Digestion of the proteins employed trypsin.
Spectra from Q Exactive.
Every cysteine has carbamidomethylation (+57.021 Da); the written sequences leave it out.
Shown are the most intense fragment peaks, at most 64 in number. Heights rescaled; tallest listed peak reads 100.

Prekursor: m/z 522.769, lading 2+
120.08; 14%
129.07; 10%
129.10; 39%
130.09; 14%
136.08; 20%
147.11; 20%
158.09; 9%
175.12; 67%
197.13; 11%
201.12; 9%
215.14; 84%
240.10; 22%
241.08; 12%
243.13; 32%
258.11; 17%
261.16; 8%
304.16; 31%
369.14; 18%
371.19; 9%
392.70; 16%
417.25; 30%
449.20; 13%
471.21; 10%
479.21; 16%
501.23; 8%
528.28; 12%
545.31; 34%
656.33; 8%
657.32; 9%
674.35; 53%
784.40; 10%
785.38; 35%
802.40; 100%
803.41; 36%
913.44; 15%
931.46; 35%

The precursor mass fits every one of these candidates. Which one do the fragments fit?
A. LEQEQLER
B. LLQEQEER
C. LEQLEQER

A fits best. A count of matched b and y ions gives 9 for A, 3 for B and 7 for C.

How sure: 99%
Explained peaks:
* 802.40 = y6+
* 215.14 = a2+
* 175.12 = y1+
* 674.35 = y5+
* 931.46 = y7+
* 785.38 = y6-NH3+
* 545.31 = y4+
* 243.13 = b2+
* 304.16 = y2+
* 417.25 = y3+
* 240.10 = internal-EQ-H2O
* 258.11 = internal-EQ
* 392.70 = y6-H2O++
* 913.44 = y7-H2O+
* 528.28 = y4-NH3+
* 784.40 = y6-H2O+
* 657.32 = y5-NH3+
* 371.19 = b3+
* 158.09 = y1-NH3+
* 656.33 = y5-H2O+